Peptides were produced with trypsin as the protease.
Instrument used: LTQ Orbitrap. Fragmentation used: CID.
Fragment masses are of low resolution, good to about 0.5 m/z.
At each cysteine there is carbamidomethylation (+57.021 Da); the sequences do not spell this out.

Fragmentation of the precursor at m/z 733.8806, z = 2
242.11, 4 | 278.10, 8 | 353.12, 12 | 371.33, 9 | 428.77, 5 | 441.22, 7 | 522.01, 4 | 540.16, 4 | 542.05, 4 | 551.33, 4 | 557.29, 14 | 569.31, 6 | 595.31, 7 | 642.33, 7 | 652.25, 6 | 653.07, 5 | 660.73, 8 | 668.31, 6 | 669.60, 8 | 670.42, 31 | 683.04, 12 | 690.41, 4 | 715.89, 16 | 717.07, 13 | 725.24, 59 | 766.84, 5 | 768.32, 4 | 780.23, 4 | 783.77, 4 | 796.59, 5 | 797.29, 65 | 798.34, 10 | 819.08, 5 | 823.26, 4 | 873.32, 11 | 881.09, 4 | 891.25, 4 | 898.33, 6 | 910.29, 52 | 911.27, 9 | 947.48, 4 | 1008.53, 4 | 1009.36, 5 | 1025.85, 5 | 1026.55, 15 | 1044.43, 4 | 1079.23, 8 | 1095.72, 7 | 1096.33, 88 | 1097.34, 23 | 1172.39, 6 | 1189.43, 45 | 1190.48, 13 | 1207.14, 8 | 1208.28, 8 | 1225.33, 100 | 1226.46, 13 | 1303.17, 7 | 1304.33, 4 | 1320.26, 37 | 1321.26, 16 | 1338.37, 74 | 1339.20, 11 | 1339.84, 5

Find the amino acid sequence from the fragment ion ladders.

The precursor has m/z 733.8806 and charge 2+, which gives a neutral mass of 1465.747 Da.

y series | from C-terminus | start H2O + H+ (19.018):
y2 278.10: +259.08 = a gap (could be C(+57.02) + V, or K/Q + M, in either order)
y3 441.22: +163.12 = Y
y4 569.31: +128.09 = K/Q
y5 683.04: +113.73 = N
y6 797.29: +114.25 = N
y7 910.29: +113.00 = L/I
y8 1096.33: +186.04 = W
y9 1225.33: +129.00 = E
y10 1338.37: +113.04 = L/I
Spacing between the final y ion and MH+: 128.38 = K/Q

With a proton (1.007) as the starting point, the b ladder from the N-terminus reads:
b2 242.11: +241.10 = a gap (could be K/Q + L/I, in either order)
b3 371.33: +129.22 = E
b4 557.29: +185.96 = W
b5 670.42: +113.13 = L/I
b7 898.33: +227.91 = a gap (could be D + L/I, or E + V, or M + P, or N + N, in either order)
b8 1026.55: +128.22 = K/Q
b9 1189.43: +162.88 = Y
b10 1320.26: +130.83 = M
Final b -> MH+ less water: 128.48 = K/Q

The sequence assigned to this spectrum is KLEWINNQYMK, and its computed mass is 1465.739 Da. These steps cannot tell L from I or K from Q.

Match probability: 0.99
Peak identities:
m/z 278.10: y2+
m/z 441.22: y3+
m/z 569.31: y4+
m/z 683.04: y5+
m/z 797.29: y6+
m/z 910.29: y7+
m/z 1096.33: y8+
m/z 1225.33: y9+
m/z 1338.37: y10+
m/z 242.11: b2+
m/z 371.33: b3+
m/z 557.29: b4+
m/z 670.42: b5+
m/z 898.33: b7+
m/z 1026.55: b8+
m/z 1189.43: b9+
m/z 1320.26: b10+
m/z 780.23: y6-NH3+
m/z 1079.23: y8-NH3+
m/z 353.12: b3-H2O+
m/z 540.16: b4-NH3+
m/z 652.25: b5-H2O+
m/z 1008.53: b8-H2O+
m/z 1009.36: b8-NH3+
m/z 1172.39: b9-NH3+
m/z 642.33: a5+
m/z 798.34: y6+ 13C
m/z 911.27: y7+ 13C
m/z 1097.34: y8+ 13C
m/z 1190.48: b9+ 13C
m/z 1226.46: y9+ 13C
m/z 1321.26: b10+ 13C
m/z 1339.20: y10+ 13C